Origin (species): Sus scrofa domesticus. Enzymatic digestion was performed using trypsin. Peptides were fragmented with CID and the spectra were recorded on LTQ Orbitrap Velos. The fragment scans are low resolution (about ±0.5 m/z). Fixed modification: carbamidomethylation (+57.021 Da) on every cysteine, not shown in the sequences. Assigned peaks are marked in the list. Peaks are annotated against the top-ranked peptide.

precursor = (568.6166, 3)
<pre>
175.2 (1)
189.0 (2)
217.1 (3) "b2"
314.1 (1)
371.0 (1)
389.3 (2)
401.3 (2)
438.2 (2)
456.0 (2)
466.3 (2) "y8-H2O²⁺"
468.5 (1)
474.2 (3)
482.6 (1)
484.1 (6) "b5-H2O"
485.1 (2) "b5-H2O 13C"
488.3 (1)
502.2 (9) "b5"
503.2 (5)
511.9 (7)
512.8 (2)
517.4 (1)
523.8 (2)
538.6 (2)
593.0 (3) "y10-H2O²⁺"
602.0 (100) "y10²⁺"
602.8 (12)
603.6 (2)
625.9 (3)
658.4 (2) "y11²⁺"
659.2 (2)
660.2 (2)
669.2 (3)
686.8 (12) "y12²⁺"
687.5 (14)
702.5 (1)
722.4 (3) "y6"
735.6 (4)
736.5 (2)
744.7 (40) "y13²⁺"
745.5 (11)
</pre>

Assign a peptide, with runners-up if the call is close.
DTDGLPRVQFSSPER (0.99)